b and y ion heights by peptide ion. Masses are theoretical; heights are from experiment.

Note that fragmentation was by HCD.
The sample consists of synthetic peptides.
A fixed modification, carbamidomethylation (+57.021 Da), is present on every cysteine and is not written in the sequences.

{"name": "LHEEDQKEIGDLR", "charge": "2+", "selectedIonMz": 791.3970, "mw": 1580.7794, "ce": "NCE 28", "peakList": [[175.119,15.4,"y1"],[251.150,61.5,"b2"],[288.203,100.0,"y2"],[380.193,23.1,"b3"],[460.251,15.4,"y4"],[509.235,7.7,"b4"],[573.336,15.4,"y5"],[624.262,23.1,"b5"],[666.326,23.1,"y11²⁺"],[702.378,15.4,"y6"],[734.855,69.2,"y12²⁺"],[830.473,7.7,"y7"],[958.532,15.4,"y8"],[1073.559,15.4,"y9"],[1122.543,15.4,"b9"],[1202.601,30.8,"y10"],[1294.591,46.1,"b11"],[1331.644,76.9,"y11"]]}

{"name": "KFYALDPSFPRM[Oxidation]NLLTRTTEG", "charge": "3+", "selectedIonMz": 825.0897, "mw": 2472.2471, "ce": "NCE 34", "peakList": [[276.171,18.4,"b2"],[439.234,10.5,"b3"],[510.271,7.9,"b4"],[623.355,5.3,"b5"],[664.326,2.6,"y6"],[702.867,2.6,"y12²⁺"],[738.382,13.2,"b6"],[777.410,2.6,"y7"],[868.443,100.0,"y15²⁺"],[925.957,7.9,"y16²⁺"],[982.499,5.3,"y17²⁺"],[1018.018,10.5,"y18²⁺"],[1099.549,13.2,"y19²⁺"],[1173.083,7.9,"y20²⁺"]]}

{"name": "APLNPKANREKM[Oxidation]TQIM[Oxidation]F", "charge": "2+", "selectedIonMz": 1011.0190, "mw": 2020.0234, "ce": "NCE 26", "peakList": [[169.097,5.0,"b2"],[282.181,5.0,"b3"],[313.122,9.0,"y2"],[396.224,22.0,"b4"],[426.206,9.0,"y3"],[554.264,4.0,"y4"],[621.372,5.0,"b6"],[655.312,7.0,"y5"],[692.409,4.0,"b7"],[798.420,32.0,"b14²⁺"],[802.347,3.0,"y6"],[813.411,28.0,"y13²⁺"],[854.962,100.0,"b15²⁺"],[870.432,18.0,"y14²⁺"],[926.974,14.0,"y15²⁺"],[928.479,50.0,"b16²⁺"],[930.442,6.0,"y7"],[975.500,11.0,"y16²⁺"],[1059.485,4.0,"y8"],[1091.596,8.0,"b10"],[1219.691,14.0,"b11"],[1366.726,5.0,"b12"],[1400.666,6.0,"y11"],[1595.832,4.0,"b14"],[1625.814,7.0,"y13"]]}

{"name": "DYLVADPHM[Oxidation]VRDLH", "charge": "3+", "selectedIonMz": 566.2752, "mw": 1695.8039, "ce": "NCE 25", "peakList": [[156.077,10.0,"y1"],[269.161,7.0,"y2"],[279.098,74.0,"b2"],[392.182,44.0,"b3"],[462.229,6.0,"y7²⁺"],[491.250,9.0,"b4"],[510.756,100.0,"y8²⁺"],[540.289,2.0,"y4"],[562.287,2.0,"b5"],[568.269,15.0,"y9²⁺"],[603.788,75.0,"y10²⁺"],[639.357,2.0,"y5"],[653.322,92.0,"y11²⁺"],[709.864,74.0,"y12²⁺"],[786.393,2.0,"y6"],[1020.504,3.0,"y8"]]}

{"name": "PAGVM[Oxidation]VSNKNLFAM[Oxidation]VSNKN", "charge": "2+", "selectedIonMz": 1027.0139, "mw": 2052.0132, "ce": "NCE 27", "peakList": [[169.097,4.8,"b2"],[226.119,28.6,"b3"],[261.156,33.3,"y2"],[325.187,52.4,"b4"],[375.199,33.3,"y3"],[462.231,76.2,"y4"],[472.222,52.4,"b5"],[561.299,38.1,"y5"],[571.291,52.4,"b6"],[658.323,14.3,"b7"],[673.350,14.3,"b13²⁺"],[708.334,28.6,"y6"],[746.868,14.3,"b14²⁺"],[772.366,23.8,"b8"],[779.372,42.8,"y7"],[796.402,14.3,"b15²⁺"],[839.918,9.5,"b16²⁺"],[864.924,28.6,"y15²⁺"],[900.461,33.3,"b9"],[914.458,9.5,"y16²⁺"],[926.440,33.3,"y8"],[942.969,42.8,"y17²⁺"],[960.987,100.0,"b18²⁺"],[978.487,28.6,"y18²⁺"],[1014.504,9.5,"b10"],[1039.524,14.3,"y9"],[1127.588,38.1,"b11"],[1153.567,23.8,"y10"],[1274.656,33.3,"b12"],[1281.662,28.6,"y11"],[1345.693,28.6,"b13"],[1395.705,14.3,"y12"],[1482.737,38.1,"y13"],[1492.729,14.3,"b14"],[1581.805,9.5,"y14"],[1591.797,23.8,"b15"],[1728.841,9.5,"y15"]]}

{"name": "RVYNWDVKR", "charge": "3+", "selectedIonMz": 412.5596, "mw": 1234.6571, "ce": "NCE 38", "peakList": [[175.119,100.0,"y1"],[201.645,14.9,"y3²⁺"],[256.177,35.8,"b2"],[303.214,62.7,"y2"],[402.282,82.1,"y3"],[419.240,49.2,"b3"],[517.309,88.0,"y4"],[533.283,88.0,"b4"],[703.389,14.9,"y5"],[719.362,4.5,"b5"],[834.389,16.4,"b6"]]}

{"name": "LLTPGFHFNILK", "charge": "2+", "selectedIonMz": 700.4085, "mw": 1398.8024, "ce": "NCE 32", "peakList": [[147.113,20.0,"y1"],[227.175,73.0,"b2"],[260.197,15.0,"y2"],[328.223,16.0,"b3"],[373.281,2.0,"y3"],[386.229,4.0,"y6²⁺"],[459.763,5.0,"y7²⁺"],[487.324,7.0,"y4"],[488.274,12.0,"y8²⁺"],[536.801,100.0,"y9²⁺"],[587.324,34.0,"y10²⁺"],[634.392,15.0,"y5"],[771.451,16.0,"y6"],[918.520,7.0,"y7"],[975.541,17.0,"y8"],[1027.536,7.0,"b9"],[1072.594,69.0,"y9"],[1140.620,3.0,"b10"],[1173.641,18.0,"y10"],[1253.704,1.0,"b11"],[1286.726,1.0,"y11"]]}

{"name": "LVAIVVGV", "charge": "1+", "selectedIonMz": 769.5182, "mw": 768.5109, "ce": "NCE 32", "peakList": [[175.108,2.0,"y2"],[213.160,27.0,"b2"],[274.176,6.0,"y3"],[284.197,100.0,"b3"],[373.245,3.0,"y4"],[397.281,60.0,"b4"],[496.349,34.0,"b5"],[595.418,3.0,"b6"],[652.439,1.0,"b7"]]}

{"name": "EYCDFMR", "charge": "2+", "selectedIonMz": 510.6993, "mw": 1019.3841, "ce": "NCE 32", "peakList": [[175.119,37.0,"y1"],[293.113,4.0,"b2"],[306.159,34.0,"y2"],[364.646,21.0,"y5²⁺"],[446.178,4.0,"y6²⁺"],[453.228,72.0,"y3"],[568.255,96.0,"y4"],[728.285,100.0,"y5"],[891.349,5.0,"y6"]]}

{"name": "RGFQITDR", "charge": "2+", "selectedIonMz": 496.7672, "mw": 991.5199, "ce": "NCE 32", "peakList": [[175.119,100.0,"y1"],[245.132,2.0,"b4²⁺"],[290.146,2.0,"y2"],[352.198,2.0,"b6²⁺"],[361.198,2.0,"b3"],[391.194,3.0,"y3"],[489.257,14.0,"b4"],[504.278,4.0,"y4"],[602.341,12.0,"b5"],[632.336,4.0,"y5"],[703.389,8.0,"b6"],[779.405,5.0,"y6"],[818.416,81.0,"b7"],[836.426,29.0,"y7"]]}

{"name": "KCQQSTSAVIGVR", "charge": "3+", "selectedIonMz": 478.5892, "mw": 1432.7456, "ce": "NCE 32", "peakList": [[175.119,20.0,"y1"],[222.650,6.0,"y4²⁺"],[273.129,3.0,"b4²⁺"],[274.187,4.0,"y2"],[289.133,3.0,"b2"],[316.645,3.0,"b5²⁺"],[331.209,66.0,"y3"],[417.191,3.0,"b3"],[444.293,100.0,"y4"],[543.361,45.0,"y5"],[545.250,7.0,"b4"],[614.398,28.0,"y6"],[632.282,6.0,"b5"],[701.430,40.0,"y7"],[733.330,4.0,"b6"],[820.362,6.0,"b7"],[889.510,2.0,"y9"],[891.399,21.0,"b8"],[990.467,10.0,"b9"]]}

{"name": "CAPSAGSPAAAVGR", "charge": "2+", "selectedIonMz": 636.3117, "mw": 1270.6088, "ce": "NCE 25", "peakList": [[232.075,14.0,"b2"],[232.140,2.0,"y2"],[329.128,2.0,"b3"],[416.160,2.0,"b4"],[487.197,3.0,"b5"],[520.778,100.0,"y12²⁺"],[556.296,2.0,"y13²⁺"],[631.250,2.0,"b7"],[641.373,11.0,"y7"],[728.405,3.0,"y8"],[785.426,13.0,"y9"],[856.464,6.0,"y10"],[943.496,4.0,"y11"],[1040.548,31.0,"y12"]]}

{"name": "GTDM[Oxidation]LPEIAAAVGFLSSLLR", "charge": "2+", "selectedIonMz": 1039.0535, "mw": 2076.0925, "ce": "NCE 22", "peakList": [[175.119,6.0,"y1"],[288.203,3.0,"y2"],[401.287,3.0,"y3"],[421.139,7.0,"b4"],[488.319,6.0,"y4"],[534.223,55.0,"b5"],[575.351,12.0,"y5"],[631.276,2.0,"b6"],[688.435,8.0,"y6"],[760.318,6.0,"b7"],[772.446,14.0,"y15²⁺"],[828.988,5.0,"y16²⁺"],[835.504,9.0,"y7"],[873.402,28.0,"b8"],[892.525,55.0,"y8"],[902.505,3.0,"y17²⁺"],[944.439,19.0,"b9"],[960.019,3.0,"y18²⁺"],[991.594,25.0,"y9"],[1010.543,2.0,"y19²⁺"],[1015.477,14.0,"b10"],[1062.631,23.0,"y10"],[1086.514,15.0,"b11"],[1133.668,33.0,"y11"],[1185.582,27.0,"b12"],[1204.705,48.0,"y12"],[1242.604,4.0,"b13"],[1317.789,8.0,"y13"],[1389.672,4.0,"b14"],[1446.832,3.0,"y14"],[1502.756,5.0,"b15"],[1543.884,100.0,"y15"],[1589.788,3.0,"b16"],[1656.968,5.0,"y16"],[1902.988,2.0,"b19"]]}